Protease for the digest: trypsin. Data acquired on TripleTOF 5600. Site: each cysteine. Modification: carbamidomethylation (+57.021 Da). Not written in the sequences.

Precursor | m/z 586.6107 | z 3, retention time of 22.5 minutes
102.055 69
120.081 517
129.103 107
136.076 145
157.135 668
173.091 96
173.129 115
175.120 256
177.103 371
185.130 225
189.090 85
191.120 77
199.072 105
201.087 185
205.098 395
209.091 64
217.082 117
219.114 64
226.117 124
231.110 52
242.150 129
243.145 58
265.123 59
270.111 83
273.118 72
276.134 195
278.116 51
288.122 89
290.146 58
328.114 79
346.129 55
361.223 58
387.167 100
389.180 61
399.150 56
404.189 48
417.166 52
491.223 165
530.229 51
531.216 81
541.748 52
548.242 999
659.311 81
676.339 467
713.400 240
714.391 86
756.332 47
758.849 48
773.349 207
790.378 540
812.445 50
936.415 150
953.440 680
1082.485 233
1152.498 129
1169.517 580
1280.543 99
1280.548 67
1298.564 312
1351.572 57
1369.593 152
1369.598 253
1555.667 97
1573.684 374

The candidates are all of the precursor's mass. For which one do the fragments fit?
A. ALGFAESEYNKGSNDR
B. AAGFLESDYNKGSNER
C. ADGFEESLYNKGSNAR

Answer: A (ALGFAESEYNKGSNDR).

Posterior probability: 0.99
Fragment annotation:
102.055	Imm-E
120.081	Imm-F
136.076	Imm-Y
157.135	a2
173.091	AE-CO internal
175.120	y1
177.103	GF-CO internal
185.130	b2
191.120	FA-CO internal
199.072	ES-H2O internal
201.087	AE internal
205.098	GF internal
217.082	ES internal
219.114	FA internal
242.150	b3
243.145	NK internal
270.111	AES-H2O internal
273.118	y2-NH3
276.134	GFA internal
278.116	YN internal
288.122	AES internal
290.146	y2
387.167	y3-NH3
404.189	y3
491.223	y4
530.229	y5-H2O
531.216	y5-NH3
541.748	y9 2+
548.242	y5
659.311	y6-NH3
676.339	b7
758.849	y13 2+
773.349	y7-NH3
790.378	y7
936.415	y8-NH3
953.440	y8
1082.485	b10
1152.498	y10-NH3
1169.517	y10
1280.548	y11-H2O
1298.564	y11
1351.572	y12-H2O
1369.598	y12
1555.667	y14-H2O
1573.684	y14